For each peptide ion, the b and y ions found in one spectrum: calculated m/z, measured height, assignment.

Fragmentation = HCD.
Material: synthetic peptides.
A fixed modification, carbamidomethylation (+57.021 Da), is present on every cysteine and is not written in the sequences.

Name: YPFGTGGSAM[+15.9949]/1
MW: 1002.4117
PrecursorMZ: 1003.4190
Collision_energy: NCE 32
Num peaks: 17
166.053 74 y1
237.090 67 y2
261.123 100 b2
324.122 31 y3
381.144 17 y4
408.192 40 b3
438.165 36 y5
465.213 55 b4
539.213 29 y6
566.261 40 b5
596.234 50 y7
623.282 26 b6
680.304 23 b7
743.303 16 y8
767.336 31 b8
838.373 31 b9
840.356 74 y9

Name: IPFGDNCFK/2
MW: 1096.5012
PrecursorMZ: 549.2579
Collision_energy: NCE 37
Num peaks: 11
147.113 10 y1
211.144 10 b2
294.181 15 y2
444.189 1 y7++
454.212 16 y3
492.716 34 y8++
568.255 27 y4
683.282 9 y5
740.303 88 y6
887.372 100 y7
984.424 21 y8

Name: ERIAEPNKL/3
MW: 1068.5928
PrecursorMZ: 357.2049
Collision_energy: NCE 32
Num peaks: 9
132.102 62 y1
236.150 42 y4++
260.197 68 y2
286.151 77 b2
300.161 37 b5++
374.240 27 y3
399.235 36 b3
470.272 100 b4
471.293 84 y4

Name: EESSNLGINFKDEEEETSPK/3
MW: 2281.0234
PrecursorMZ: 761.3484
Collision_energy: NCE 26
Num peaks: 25
147.113 1 y1
244.166 8 y2
259.092 12 b2
331.198 4 y3
346.124 1 b3
432.245 4 y4
561.288 3 y5
596.272 8 y10++
660.284 2 b6
669.807 8 y11++
690.330 6 y6
726.828 32 y12++
783.370 14 y13++
811.881 100 y14++
819.373 5 y7
868.423 37 y15++
925.444 21 y16++
948.416 3 y8
968.960 15 y17++
1012.476 45 y18++
1063.443 11 y9
1076.998 2 y19++
1191.538 4 y10
1338.606 1 y11
1452.649 2 y12

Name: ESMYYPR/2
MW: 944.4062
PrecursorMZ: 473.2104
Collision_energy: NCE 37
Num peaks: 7
175.119 54 y1
217.082 10 b2
272.172 95 y2
435.235 81 y3
598.298 100 y4
729.339 31 y5
816.371 13 y6

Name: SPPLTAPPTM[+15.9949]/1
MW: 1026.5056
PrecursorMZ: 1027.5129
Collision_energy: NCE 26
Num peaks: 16
166.053 1 y1
185.092 1 b2
267.101 1 y2
282.145 1 b3
364.154 2 y3
395.229 1 b4
461.206 100 y4
496.277 1 b5
532.244 9 y5
567.314 12 b6
633.291 1 y6
664.366 3 b7
761.419 1 b8
843.428 3 y8
862.467 2 b9
940.481 2 y9

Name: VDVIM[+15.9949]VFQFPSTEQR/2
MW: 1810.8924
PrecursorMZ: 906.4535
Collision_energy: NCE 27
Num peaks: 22
175.119 4 y1
215.103 4 b2
303.178 7 y2
314.171 28 b3
427.255 8 b4
432.220 6 y3
533.268 3 y4
574.291 31 b5
620.300 6 y5
673.359 17 b6
693.330 6 y11++
717.353 100 y6
749.872 6 y12++
820.427 9 b7
864.421 58 y7
948.486 11 b8
992.480 40 y8
1095.554 15 b9
1139.548 79 y9
1238.616 37 y10
1385.652 30 y11
1498.736 3 y12